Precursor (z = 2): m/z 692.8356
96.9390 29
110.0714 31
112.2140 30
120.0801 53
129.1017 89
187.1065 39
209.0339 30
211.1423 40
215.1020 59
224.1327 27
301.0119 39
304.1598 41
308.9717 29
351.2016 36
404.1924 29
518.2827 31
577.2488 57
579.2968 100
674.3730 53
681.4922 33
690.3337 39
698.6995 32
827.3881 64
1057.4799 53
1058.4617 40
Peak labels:
- 304.1598: y2
- 577.2488: y5
- 690.3337: y6
- 827.3881: y7
- 1057.4799: y9
- 215.1020: b2
- 187.1065: a2
- 110.0714: imm H
Potential peptides:
* DVITEHIGSEER: 99%
Modifications: none | Precursor mass error: -4.6 ppm | Matched intensity: 35% | Cleavages seen: 6 of 11 | Protein: Uncharacterized protein (NITMOv2_3826, A0A0K2GGX9) | Residues: 92-103 | Species: Nitrospira moscoviensis | Precursor neutral mass: 1383.657 Da

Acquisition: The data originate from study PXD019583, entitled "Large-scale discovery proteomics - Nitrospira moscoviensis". The sample analysed here came from Nitrospira moscoviensis. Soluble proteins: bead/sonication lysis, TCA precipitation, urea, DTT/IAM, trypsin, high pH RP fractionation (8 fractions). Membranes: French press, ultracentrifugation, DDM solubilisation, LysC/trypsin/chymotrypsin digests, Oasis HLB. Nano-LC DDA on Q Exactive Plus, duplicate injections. Sample conditions: run type: fraction series; strain: M-1; genome: NZ_CP011801.1; material: cells; medium: NOB mineral salts medium with nitrite; setting: membrane bioreactor, steady state; extract: soluble protein fraction, high pH reversed-phase fractionated; fraction: high pH fraction 2. Protease used: trypsin.